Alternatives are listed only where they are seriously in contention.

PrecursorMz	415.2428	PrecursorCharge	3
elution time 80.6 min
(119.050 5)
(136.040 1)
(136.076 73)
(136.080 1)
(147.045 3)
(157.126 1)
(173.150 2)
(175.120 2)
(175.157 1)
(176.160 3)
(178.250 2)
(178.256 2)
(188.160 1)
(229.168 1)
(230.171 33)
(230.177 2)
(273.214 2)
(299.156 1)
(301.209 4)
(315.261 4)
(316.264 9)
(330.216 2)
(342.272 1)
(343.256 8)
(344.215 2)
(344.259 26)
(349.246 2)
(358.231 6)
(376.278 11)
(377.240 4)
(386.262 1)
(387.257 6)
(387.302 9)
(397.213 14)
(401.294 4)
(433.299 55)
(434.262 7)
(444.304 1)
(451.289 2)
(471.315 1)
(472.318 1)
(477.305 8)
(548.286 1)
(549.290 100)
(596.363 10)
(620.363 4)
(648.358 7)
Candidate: [+229.1629]-FGDVYGK[+229.1629]
Certainty: 0.98
Runners-up: n/a
Molecular formula: C53[13C]8H92N10[15N]2O15
Monoisotopic mass: 1242.7014 Da
Precursor mass error: +4.1 ppm
Intensity explained: 68%
Stretches of unproven order: none
Peak assignments:
- imm(Y), 136.076
- tag ion, 230.171
- a1, 349.246
- y1, 376.278
- b1, 377.240
- y2, 433.299
- b2, 434.262
- b3, 549.290
- y3, 596.363
- a4, 620.363
- b4, 648.358

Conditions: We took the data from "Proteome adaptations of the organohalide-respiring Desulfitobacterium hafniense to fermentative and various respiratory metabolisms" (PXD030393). Sample species: Desulfitobacterium hafniense DCB-2. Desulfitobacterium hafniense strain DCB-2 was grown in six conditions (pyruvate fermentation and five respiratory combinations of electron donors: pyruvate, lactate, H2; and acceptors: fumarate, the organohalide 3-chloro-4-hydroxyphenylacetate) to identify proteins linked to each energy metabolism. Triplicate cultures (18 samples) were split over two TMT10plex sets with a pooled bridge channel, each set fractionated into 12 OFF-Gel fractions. Conditions of this sample: strain: DCB-2; material: cells; extract: OFF-Gel peptide fraction; fraction: 06. enzyme=trypsin. Mass spectrometer Orbitrap Fusion Lumos, fragmentation HCD.